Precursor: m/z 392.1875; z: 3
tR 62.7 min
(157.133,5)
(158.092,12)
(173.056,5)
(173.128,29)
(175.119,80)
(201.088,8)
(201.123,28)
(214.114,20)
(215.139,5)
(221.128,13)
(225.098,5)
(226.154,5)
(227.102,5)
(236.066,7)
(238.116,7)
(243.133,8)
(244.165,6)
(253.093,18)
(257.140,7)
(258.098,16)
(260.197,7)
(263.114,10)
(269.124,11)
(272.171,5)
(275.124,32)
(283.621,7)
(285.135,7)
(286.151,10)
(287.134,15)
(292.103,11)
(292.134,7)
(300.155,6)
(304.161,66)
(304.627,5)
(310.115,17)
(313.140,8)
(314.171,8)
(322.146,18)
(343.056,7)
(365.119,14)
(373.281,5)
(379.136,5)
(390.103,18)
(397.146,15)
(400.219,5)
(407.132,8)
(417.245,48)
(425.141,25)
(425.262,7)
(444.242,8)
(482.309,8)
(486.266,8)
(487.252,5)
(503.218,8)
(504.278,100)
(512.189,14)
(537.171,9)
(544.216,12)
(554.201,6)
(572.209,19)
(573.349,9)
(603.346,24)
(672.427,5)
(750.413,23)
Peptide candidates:
  DGDHFVSLER: near certain
Mods: none; Formula: C50H75N15O18; Monoisotopic mass: 1173.5415 Da; Error: -0.7 ppm; Intensity explained: 65%; Backbone bonds with an ion: 8 of 9; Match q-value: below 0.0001; Species: Ruegeria pomeroyi; Neutral mass: 1173.541 Da
Assignments: 504.28 y4; 175.12 y1; 304.16 y2; 417.25 y3; 173.13 internal SL-28; 201.12 internal SL; 425.14 b4; 603.35 y5; 750.41 y6; 572.21 b5; 253.09 internal DH; 310.12 internal GDH; 287.13 y2-17; 397.15 a4; 158.09 y1-17; 544.22 a5; 286.15 y2-18; 407.13 b4-18; 486.27 y4-18; 444.24 y7^2; 243.13 internal LE; 285.14 internal HF; 257.14 internal HF-28; 554.20 b5-18; 225.10 internal DH-28; 215.14 internal LE-28; 487.25 y4-17; 400.22 y3-17; 173.06 b2

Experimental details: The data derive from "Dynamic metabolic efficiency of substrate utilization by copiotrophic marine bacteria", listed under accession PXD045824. The study covers Alteromonas macleodii and Ruegeria pomeroyi DSS-3. Experimental condition: strain: DSS-3; material: cells; medium: acetate. Cleaved with trypsin. The instrument was Orbitrap Fusion.